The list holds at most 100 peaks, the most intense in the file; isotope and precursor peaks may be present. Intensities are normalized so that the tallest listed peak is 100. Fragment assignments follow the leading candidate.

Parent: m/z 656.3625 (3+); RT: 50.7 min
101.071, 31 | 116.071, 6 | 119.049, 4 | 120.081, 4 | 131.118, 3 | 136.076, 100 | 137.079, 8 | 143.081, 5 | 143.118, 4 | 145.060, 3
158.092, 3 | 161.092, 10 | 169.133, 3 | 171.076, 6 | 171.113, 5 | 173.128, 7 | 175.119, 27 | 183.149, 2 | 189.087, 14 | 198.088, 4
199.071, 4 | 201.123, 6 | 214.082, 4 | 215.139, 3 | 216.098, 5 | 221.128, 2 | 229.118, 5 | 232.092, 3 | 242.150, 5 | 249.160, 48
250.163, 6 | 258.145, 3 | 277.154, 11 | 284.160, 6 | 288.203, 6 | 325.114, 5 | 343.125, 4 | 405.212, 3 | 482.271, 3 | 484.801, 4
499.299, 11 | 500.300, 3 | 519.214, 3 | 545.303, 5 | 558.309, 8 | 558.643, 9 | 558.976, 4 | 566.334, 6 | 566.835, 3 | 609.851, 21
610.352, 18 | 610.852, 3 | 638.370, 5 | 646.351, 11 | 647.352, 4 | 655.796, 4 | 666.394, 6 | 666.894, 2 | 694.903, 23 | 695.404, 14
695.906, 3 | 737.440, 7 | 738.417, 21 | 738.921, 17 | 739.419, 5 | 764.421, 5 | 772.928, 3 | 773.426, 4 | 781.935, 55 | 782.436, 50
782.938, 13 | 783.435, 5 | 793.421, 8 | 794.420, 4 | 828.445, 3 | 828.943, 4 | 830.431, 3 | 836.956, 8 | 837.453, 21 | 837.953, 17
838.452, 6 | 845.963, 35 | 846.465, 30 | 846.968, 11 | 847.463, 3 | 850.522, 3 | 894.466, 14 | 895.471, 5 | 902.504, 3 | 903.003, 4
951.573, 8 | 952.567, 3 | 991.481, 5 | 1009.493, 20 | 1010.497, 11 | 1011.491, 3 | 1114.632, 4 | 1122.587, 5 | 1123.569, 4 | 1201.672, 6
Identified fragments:
| m/z | ion |
|---|---|
| 101.071 | immonium Q |
| 136.076 | immonium Y |
| 137.079 | immonium Y+i |
| 143.118 | internal GL-CO |
| 145.060 | internal SG |
| 158.092 | y1-NH3 |
| 171.113 | internal GL |
| 173.128 | internal LS-CO |
| 175.119 | y1 |
| 198.088 | internal QS-H2O |
| 201.123 | internal LS |
| 214.082 | internal SSG-H2O |
| 215.139 | internal TI |
| 216.098 | internal QS |
| 232.092 | internal SSG |
| 242.150 | internal LQ |
| 249.160 | a2 |
| 250.163 | a2+i |
| 258.145 | internal SGL |
| 277.154 | b2 |
| 288.203 | y2 |
| 405.212 | b3 |
| 482.271 | y5-NH3 |
| 484.801 | y9(2+) |
| 499.299 | y5 |
| 500.300 | y5+i |
| 566.334 | y10(2+) |
| 566.835 | y10(2+)+i |
| 609.851 | y11(2+) |
| 610.352 | y11(2+)+i |
| 610.852 | y11(2+)+2i |
| 638.370 | y6-NH3 |
| 666.394 | y12(2+) |
| 666.894 | y12(2+)+i |
| 694.903 | y13(2+) |
| 695.404 | y13(2+)+i |
| 695.906 | y13(2+)+2i |
| 737.440 | y7-NH3 |
| 738.417 | y14(2+) |
| 738.921 | y14(2+)+i |
| 739.419 | y14(2+)+2i |
| 772.928 | y15-H2O(2+) |
| 773.426 | y15-NH3(2+) |
| 781.935 | y15(2+) |
| 782.436 | y15(2+)+i |
| 782.938 | y15(2+)+2i |
| 783.435 | y15(2+)+3i |
| 836.956 | y16-H2O(2+) |
| 837.453 | y16-NH3(2+) |
| 837.953 | y16-NH3(2+)+i |
| 838.452 | y16-NH3(2+)+2i |
| 845.963 | y16(2+) |
| 846.465 | y16(2+)+i |
| 846.968 | y16(2+)+2i |
| 847.463 | y16(2+)+3i |
| 850.522 | y8-NH3 |
| 902.504 | y17(2+) |
| 903.003 | y17(2+)+i |
| 951.573 | y9-NH3 |
| 1114.632 | y10-NH3 |
| 1201.672 | y11-NH3 |
Proposed peptide: YLQSSGLSYTIVRPGGLR (99%)
Monoisotopic mass: 1966.0636 Da; Mass error: +1.0 ppm; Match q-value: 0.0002; From protein: Nucleoside-diphosphate-sugar epimerases-like (Synpcc7942_0501, Q31QY6); Position in protein: 136-153

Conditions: The sample originates from Synechococcus elongatus PCC 7942 = FACHB-805. Sample conditions: strain: PCC 7942; material: isolated thylakoid membranes; genotype: wild type; medium: BG11; treatment: growth light (40 µmol photons m-2 s-1); time: 14 days. Protein digestion was performed with trypsin. Source instrument: Q Exactive.